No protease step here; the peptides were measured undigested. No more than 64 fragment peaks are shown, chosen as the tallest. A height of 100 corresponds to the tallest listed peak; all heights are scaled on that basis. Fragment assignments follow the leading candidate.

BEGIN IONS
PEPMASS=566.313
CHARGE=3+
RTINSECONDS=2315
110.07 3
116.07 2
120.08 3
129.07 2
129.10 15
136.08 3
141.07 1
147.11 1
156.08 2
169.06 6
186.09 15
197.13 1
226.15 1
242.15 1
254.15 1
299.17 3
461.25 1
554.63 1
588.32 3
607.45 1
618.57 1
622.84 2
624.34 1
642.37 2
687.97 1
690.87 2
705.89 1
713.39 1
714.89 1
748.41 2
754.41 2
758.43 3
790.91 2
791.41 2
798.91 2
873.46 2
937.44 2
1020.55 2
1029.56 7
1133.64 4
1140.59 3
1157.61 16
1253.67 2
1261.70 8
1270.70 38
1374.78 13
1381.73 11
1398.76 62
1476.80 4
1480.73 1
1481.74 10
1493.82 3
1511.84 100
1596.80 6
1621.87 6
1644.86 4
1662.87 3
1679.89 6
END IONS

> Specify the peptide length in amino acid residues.
It contains 14 residues.

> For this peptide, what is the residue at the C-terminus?
H, histidine.

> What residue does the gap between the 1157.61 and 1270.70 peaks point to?
Difference 113.09, in line with leucine or isoleucine (L/I) (residue mass 113.08).

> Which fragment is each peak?
156.08 y1 +H
588.32 y4 +YRL
758.43 y6 +GI
873.46 y7 +D
1029.56 y8 +R
1157.61 y9 +Q
1270.70 y10 +I
1398.76 y11 +Q
1511.84 y12 +L
186.09 b2 +GQ
299.17 b3 +L
714.89 b12(2+)
1140.59 y9-NH3
1253.67 y10-NH3
1381.73 y11-NH3
690.87 y11-H2O(2+)
1493.82 y12-H2O
169.06 b2-NH3
461.25 b8-H2O(2+)
705.89 b12-H2O(2+)
242.15 internal QL
110.07 imm H
136.08 imm Y

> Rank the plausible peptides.
GQLQIQRDGIYRLH
How sure: secure
Could also be: nothing close

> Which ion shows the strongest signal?
Peak at m/z 1511.84, assigned y12: the last 12 residues (LQIQRDGIYRLH), charge 1+.